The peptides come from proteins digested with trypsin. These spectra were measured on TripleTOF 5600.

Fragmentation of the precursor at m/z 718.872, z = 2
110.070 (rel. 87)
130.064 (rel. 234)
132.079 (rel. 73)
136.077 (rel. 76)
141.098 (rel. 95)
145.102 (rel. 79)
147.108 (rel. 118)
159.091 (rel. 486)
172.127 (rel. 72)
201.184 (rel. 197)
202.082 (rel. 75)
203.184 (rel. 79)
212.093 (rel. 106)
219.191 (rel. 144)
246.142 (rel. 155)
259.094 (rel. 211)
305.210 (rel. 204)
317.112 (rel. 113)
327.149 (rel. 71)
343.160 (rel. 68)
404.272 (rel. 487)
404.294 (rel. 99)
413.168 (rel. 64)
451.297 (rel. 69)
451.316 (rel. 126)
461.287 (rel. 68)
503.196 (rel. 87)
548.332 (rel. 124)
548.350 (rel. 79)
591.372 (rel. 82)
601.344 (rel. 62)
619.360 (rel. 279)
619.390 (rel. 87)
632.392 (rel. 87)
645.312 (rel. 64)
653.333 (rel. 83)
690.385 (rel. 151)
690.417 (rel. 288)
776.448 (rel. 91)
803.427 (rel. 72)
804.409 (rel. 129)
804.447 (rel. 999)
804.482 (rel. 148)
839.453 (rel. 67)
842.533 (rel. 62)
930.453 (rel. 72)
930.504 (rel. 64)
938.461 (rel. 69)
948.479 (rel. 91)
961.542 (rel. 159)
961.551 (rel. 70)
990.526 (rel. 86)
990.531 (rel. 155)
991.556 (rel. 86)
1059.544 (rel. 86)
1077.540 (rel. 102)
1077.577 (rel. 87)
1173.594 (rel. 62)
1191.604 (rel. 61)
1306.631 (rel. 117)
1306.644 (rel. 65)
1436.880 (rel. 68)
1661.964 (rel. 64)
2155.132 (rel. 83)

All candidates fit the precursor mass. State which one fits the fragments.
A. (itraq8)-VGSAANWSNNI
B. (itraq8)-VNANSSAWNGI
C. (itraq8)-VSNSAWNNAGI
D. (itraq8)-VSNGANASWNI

The answer is A. b and y ions that find a matching peak: 8 for A, 0 for B, 0 for C and 2 for D.

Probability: 99%
Interpreted peaks: y2 (246.142), b3 (548.332), b4 (619.360), b5 (690.417), b6 (804.447), b7 (990.531), b8 (1077.577), b9 (1191.604), y3-NH3 (343.160), b8-H2O (1059.544), b9-H2O (1173.594), a4 (591.372), imm(W) (159.091), cleaved tag (305.210)